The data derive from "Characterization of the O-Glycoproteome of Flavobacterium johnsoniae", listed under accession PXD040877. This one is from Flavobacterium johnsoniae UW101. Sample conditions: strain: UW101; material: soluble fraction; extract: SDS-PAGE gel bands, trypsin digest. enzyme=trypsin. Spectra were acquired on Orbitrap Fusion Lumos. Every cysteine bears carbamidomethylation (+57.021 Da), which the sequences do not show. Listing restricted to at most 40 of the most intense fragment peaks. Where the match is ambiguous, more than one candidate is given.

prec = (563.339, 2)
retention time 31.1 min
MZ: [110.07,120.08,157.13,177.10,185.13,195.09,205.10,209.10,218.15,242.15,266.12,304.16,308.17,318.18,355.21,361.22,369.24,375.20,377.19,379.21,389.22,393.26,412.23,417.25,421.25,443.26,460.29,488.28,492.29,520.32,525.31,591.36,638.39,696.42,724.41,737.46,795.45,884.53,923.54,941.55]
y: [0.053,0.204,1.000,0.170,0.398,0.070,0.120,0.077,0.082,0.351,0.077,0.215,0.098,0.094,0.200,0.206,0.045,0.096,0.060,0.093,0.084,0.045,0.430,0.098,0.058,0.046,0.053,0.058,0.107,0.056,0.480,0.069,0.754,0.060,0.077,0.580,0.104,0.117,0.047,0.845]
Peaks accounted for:
- 218.15: y2 +AK
- 355.21: y3 +H
- 412.23: y4 +G
- 525.31: y5 +I
- 638.39: y6 +I
- 737.46: y7 +V
- 369.24: y7++
- 884.53: y8 +F
- 941.55: y9 +G
- 185.13: b2 +AL
- 242.15: b3 +G
- 389.22: b4 +F
- 488.28: b5 +V
- 157.13: a2
- 361.22: a4
- 460.29: a5
- 177.10: internal-GF-CO
- 195.09: internal-GH
- 205.10: internal-GF
- 209.10: internal-HA
- 266.12: internal-GHA
- 304.16: internal-GFV
- 308.17: internal-IGH
- 318.18: internal-LGF
- 379.21: internal-IGHA
- 417.25: internal-LGFV
- 421.25: internal-IIGH
- 110.07: H immonium
- 120.08: F immonium
Leading candidate: ALGFVIIGHAK (high)
Cleavages seen: 8 of 10 | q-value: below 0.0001 | Source protein: DinB-like domain-containing protein (Fjoh_2807, A5FG32) | Position in protein: 150-160 | Taxon: Flavobacterium johnsoniae